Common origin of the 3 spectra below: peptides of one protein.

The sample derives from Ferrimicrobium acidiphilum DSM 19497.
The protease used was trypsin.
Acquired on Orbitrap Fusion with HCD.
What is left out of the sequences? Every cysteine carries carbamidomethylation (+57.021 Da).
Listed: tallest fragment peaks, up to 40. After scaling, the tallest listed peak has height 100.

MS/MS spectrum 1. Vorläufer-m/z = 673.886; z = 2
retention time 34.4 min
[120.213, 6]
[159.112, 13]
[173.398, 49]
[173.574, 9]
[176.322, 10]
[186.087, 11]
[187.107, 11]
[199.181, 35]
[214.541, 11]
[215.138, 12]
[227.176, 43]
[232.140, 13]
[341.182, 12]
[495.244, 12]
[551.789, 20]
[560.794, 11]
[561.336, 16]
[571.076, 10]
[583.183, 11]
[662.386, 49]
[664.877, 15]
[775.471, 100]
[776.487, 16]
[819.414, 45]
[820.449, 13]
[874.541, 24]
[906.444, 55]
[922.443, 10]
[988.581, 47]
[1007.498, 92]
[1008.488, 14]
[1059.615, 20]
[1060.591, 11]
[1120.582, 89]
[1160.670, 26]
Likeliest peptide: SVTANVLTSVTVR (very strong)
Fragment matches:
ion	m/z
a2	159.112
b2	187.107
b4-18	341.182
y5	561.336
y6	662.386
p-18^2+	664.877
y7	775.471
y8	874.541
y9	988.581
y10	1059.615
y11	1160.670
Looks chimeric with: LILTSGTMNAIGR, charge 2, m/z 673.88; its peaks: b2 227.176, y2 232.140, y8 819.414, y9 906.444, y10 1007.498, y11 1120.582

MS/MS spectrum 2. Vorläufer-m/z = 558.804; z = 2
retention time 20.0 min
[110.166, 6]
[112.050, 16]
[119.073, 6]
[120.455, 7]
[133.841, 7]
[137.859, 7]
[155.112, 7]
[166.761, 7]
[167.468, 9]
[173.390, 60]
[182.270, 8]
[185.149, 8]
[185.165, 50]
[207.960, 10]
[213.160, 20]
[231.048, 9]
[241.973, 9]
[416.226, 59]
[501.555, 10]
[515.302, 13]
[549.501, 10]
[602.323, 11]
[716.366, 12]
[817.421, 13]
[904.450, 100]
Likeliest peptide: LVSTNSVPSGR (very strong)
Fragment matches:
ion	m/z
a2	185.165
b2	213.160
y4	416.226
y5	515.302
b6	602.323
y7	716.366
y8	817.421
y9	904.450

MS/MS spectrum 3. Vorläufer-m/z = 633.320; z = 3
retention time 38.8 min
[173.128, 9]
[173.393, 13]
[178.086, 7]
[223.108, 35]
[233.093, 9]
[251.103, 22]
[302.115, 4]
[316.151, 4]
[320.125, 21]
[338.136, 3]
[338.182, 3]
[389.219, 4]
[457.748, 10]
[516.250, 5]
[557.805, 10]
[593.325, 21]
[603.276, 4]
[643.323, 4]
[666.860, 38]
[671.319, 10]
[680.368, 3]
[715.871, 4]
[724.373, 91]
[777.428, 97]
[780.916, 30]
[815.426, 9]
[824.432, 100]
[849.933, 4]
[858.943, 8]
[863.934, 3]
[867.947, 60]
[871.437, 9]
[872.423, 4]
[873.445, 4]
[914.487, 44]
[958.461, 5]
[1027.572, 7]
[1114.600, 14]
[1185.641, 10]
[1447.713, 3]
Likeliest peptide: YSSIDFASLHPTSGFLR (very strong)
Fragment matches:
ion	m/z
a2	223.108
b2-18	233.093
b2	251.103
internal-SID	316.151
b3-18	320.125
b3	338.136
internal-SLH	338.182
y7^2+	389.219
y8^2+	457.748
y10^2+	557.805
y11^2+	593.325
y12^2+	666.860
y13^2+	724.373
y7	777.428
y14^2+	780.916
y15-18^2+	815.426
y15^2+	824.432
y16-18^2+	858.943
y16^2+	867.947
y8	914.487
y9	1027.572
y10	1114.600
y11	1185.641

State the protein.
Bacterial membrane protein YfhO (FEAC_03120, A0A0D8FXK0).

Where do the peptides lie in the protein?
LVSTNSVPSGR (431-441), SVTANVLTSVTVR (694-706), YSSIDFASLHPTSGFLR (750-766).

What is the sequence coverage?
41 of 874 amino acid residues (5%).